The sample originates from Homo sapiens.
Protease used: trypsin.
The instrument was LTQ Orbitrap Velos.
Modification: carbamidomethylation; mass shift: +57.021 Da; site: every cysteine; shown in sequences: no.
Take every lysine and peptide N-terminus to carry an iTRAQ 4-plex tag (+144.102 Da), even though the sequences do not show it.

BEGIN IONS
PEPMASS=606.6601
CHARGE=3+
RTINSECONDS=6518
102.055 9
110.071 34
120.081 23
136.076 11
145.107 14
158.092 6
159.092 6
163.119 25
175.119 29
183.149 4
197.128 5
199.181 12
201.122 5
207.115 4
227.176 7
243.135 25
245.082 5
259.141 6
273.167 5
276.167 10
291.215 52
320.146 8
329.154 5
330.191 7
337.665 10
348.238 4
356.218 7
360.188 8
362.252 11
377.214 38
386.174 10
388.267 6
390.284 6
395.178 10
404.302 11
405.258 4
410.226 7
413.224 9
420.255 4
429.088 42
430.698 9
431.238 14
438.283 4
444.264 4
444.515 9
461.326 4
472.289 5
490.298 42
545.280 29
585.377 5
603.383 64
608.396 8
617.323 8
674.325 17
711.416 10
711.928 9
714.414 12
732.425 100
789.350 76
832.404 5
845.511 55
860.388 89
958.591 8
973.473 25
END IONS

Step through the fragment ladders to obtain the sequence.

A precursor at m/z 606.6601 with charge 3+ means a neutral mass of 1816.958 Da.

Series: y; read from: C-terminus; start: water plus a proton (19.018):
y1 175.119: +156.101 = R
y2 276.167: +101.048 = T
y3 377.214: +101.047 = T
y4 490.298: +113.084 = L/I
y5 603.383: +113.085 = L/I
y6 732.425: +129.042 = E
y7 845.511: +113.086 = L/I
y8 958.591: +113.080 = L/I
Intact peptide (MH+) less the final y ion: 859.37 = a gap (residues unknown)

b ions: N-terminus first, starting mass one proton (1.007):
b 273.167: +272.160 = a gap that could be Q, or A + G, after taking off the terminal +144.10
b 330.191: +57.024 = G
b 431.238: +101.047 = T
b 545.280: +114.042 = N
b 674.325: +129.045 = E
b 789.350: +115.025 = D
b 860.388: +71.038 = A
b 973.473: +113.085 = L/I

Partial sequence: [272.160 Da]GTNEDALLELLTTR. Any L could be I.

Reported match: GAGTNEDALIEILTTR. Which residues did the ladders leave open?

272.160: (itraq4)-GA, 272.161 by calculation
Total: 1816.965 Da calculated, 1816.958 Da from the precursor.

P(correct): 99%
Fragment ions: 732.425 (y6) | 860.388 (b8) | 789.350 (b7) | 603.383 (y5) | 845.511 (y7) | 490.298 (y4) | 377.214 (y3) | 545.280 (b5) | 175.119 (y1) | 973.473 (b9) | 243.135 (internal-IE) | 674.325 (b6) | 431.238 (b4) | 714.414 (y6-H2O) | 199.181 (internal-LI-CO) | 276.167 (y2) | 102.055 (imm(E)) | 413.224 (b4-H2O) | 958.591 (y8) | 360.188 (y3-NH3) | 356.218 (internal-LIE) | 227.176 (internal-LI) | 330.191 (b3) | 259.141 (y2-NH3) | 158.092 (y1-NH3) | 273.167 (b2) | 585.377 (y5-H2O) | 472.289 (y4-H2O)